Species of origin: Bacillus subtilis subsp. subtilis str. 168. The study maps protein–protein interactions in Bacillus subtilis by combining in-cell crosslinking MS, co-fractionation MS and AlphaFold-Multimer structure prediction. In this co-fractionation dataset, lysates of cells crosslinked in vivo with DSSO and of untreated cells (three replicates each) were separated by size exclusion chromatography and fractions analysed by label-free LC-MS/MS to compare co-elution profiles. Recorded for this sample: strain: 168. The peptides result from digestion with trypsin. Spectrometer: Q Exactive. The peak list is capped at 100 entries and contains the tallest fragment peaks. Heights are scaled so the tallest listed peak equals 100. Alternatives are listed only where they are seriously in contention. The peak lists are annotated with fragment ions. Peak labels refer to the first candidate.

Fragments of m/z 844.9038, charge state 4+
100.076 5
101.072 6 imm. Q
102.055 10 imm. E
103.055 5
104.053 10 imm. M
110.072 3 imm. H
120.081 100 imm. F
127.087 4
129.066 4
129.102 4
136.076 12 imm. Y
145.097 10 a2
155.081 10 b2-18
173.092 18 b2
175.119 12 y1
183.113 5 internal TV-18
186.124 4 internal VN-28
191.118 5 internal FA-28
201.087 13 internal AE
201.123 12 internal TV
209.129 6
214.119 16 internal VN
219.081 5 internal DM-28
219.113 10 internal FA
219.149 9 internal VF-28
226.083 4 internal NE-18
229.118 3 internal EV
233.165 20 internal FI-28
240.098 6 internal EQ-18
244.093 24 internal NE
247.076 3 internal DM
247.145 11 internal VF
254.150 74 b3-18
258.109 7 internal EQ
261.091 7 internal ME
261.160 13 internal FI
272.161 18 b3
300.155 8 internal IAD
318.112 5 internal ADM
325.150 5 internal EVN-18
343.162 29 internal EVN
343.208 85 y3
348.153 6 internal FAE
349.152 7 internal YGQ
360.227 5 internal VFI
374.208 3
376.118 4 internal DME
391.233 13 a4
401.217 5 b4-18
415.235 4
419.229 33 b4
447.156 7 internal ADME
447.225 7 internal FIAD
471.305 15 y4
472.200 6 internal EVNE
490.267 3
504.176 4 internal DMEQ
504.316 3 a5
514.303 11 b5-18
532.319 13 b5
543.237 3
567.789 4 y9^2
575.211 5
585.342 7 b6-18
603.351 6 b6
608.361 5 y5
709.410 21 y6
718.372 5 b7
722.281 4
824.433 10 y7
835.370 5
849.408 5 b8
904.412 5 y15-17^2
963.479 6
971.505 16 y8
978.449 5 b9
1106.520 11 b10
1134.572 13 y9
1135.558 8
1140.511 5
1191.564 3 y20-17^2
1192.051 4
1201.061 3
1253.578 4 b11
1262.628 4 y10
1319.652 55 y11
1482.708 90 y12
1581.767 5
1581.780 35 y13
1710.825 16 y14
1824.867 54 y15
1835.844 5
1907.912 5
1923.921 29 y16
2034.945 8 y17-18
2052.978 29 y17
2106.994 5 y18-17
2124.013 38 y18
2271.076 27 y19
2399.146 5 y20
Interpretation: ATVFIADMEQFAEVNEVYGQYFDTHKPAR
Probability correct: 0.99
PTMs: none
Precursor mass error: -0.3 ppm
Bond coverage: 26 of 28
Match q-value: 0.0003
From protein: 2-iminobutanoate/2-iminopropanoate deaminase (ridA, P37552)
Order not shown by the fragments: A1-T2, P27-A28